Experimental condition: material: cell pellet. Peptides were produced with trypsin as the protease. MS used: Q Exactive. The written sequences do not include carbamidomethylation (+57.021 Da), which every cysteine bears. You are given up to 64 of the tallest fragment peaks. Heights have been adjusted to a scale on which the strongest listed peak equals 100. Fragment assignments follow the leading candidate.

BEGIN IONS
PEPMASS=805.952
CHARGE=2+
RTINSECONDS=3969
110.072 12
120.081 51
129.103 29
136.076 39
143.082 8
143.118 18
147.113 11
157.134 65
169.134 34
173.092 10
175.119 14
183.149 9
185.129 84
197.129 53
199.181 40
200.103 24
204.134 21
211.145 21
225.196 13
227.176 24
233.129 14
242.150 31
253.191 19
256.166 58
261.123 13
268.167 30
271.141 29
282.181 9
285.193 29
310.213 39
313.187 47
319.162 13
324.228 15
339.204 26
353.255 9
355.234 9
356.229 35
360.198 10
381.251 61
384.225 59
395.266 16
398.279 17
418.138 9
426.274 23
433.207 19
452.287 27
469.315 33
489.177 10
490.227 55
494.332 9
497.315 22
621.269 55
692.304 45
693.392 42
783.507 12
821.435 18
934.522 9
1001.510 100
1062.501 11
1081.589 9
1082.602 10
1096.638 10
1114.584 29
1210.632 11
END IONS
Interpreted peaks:
y1: 147.113
y2: 204.134
y3: 319.162
y4: 433.207
y5: 490.227
y6: 621.269
y7: 692.304
y10: 1001.510
y11: 1114.584
b2: 185.129
b3: 256.166
b5: 384.225
y1-18: 129.103
a2: 157.134
a5: 356.229
int(AAG): 200.103
int(AGI): 242.150
int(LPV): 310.213
int(LAAG): 313.187
int(ILP): 324.228
int(AGIL): 355.234
int(GILP): 381.251
int(MGND): 418.138
First choice: ALAAGILPVIAMGNDGK (prob. 99%)
Formula: C71H123N19O21S | Bonds covered: 12 of 16 | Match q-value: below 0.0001 | Observed mass: 1609.889 Da | Order not shown by the fragments: A1-L2, A4-G5, P8-I10